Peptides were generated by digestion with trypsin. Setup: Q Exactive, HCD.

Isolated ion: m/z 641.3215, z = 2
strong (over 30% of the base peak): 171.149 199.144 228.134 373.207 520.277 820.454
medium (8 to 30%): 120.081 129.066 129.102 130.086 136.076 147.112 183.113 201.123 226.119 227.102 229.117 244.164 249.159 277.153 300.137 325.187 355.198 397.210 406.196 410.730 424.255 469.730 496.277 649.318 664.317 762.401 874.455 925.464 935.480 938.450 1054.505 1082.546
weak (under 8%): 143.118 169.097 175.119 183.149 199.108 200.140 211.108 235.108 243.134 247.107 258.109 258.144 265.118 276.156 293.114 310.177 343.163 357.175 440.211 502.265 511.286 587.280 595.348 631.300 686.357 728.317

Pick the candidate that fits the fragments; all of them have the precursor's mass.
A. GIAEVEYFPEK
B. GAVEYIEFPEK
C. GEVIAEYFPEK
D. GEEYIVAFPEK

Option B, GAVEYIEFPEK. b and y ions matched: 4 for A, 11 for B, 4 for C and 4 for D.

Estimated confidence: 0.99
Annotated peaks:
F immonium: 120.08
b2: 129.07
y1-H2O: 129.10
y1-NH3: 130.09
Y immonium: 136.08
y1: 147.11
a3: 200.14
b3: 228.13
y2-H2O: 258.14
y2: 276.16
y3-H2O: 355.20
b4: 357.18
y3: 373.21
internal EYI: 406.20
y4-H2O: 502.27
y4: 520.28
y5: 649.32
y6: 762.40
y7: 925.46
y8: 1054.51